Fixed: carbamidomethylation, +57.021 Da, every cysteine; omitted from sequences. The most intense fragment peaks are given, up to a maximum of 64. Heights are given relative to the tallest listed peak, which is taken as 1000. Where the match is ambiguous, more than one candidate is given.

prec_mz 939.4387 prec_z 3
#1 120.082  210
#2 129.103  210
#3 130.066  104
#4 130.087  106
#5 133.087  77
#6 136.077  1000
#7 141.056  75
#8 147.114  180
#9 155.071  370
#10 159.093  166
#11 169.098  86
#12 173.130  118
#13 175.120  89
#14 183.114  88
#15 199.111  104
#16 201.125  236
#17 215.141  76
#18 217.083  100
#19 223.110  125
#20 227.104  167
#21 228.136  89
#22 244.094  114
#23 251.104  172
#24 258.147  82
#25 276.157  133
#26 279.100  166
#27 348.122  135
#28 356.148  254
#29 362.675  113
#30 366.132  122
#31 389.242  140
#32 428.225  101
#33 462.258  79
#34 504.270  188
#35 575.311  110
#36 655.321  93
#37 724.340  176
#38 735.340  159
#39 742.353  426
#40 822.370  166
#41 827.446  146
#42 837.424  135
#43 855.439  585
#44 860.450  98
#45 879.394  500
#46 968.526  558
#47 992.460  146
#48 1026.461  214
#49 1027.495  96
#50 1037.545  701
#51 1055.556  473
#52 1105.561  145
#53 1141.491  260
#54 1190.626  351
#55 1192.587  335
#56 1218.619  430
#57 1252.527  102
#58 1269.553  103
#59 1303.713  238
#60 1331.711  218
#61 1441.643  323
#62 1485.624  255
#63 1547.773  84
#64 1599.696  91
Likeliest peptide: RPSEGQSLISYLSEQDFGSCADLEK (99%)
Modified residues: only the fixed ones | Calculated monoisotopic mass: 2815.2971 Da | Mass error: -1.0 ppm | Share of listed intensity explained: 74% | Bond coverage: 18 of 24 | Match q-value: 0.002 | Source protein: Run domain Beclin-1-interacting and cysteine-rich domain-containing protein (RUBCN, Q92622) | Protein's organism: Homo sapiens | Measured neutral mass: 2815.294 Da | Order taken from the database: R1-Q6, S13-E14
Fragment ions:
- 120.082: F immonium
- 129.103: y1-H2O
- 130.087: y1-NH3
- 136.077: Y immonium
- 147.114: y1
- 173.130: int. SL-CO
- 183.114: int. SL-H2O
- 201.125: int. SL
- 217.083: int. SE
- 223.110: int. SY-CO
- 244.094: int. QD
- 251.104: int. SY
- 258.147: y2-H2O
- 276.157: y2
- 362.675: b7-H2O^2
- 389.242: y3
- 428.225: b8^2
- 504.270: y4
- 575.311: y5
- 655.321: b6
- 724.340: b7-H2O
- 735.340: y6
- 742.353: b7
- 822.370: y7
- 827.446: a8
- 837.424: b8-H2O
- 855.439: b8
- 879.394: y8
- 968.526: b9
- 1026.461: y9
- 1037.545: b10-H2O
- 1055.556: b10
- 1141.491: y10
- 1190.626: a11
- 1218.619: b11
- 1252.527: y11-NH3
- 1269.553: y11
- 1303.713: a12
- 1331.711: b12
- 1485.624: y13
- 1547.773: b14

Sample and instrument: Species: Homo sapiens. Sample conditions: strain: Jurkat clone E6-1; material: cells; medium: RPMI-1640 with 10% FBS. Proteins were cut into peptides with trypsin. The peptides were measured on Q Exactive. Fragments with a clear isotope pattern were recalculated as singly charged ions.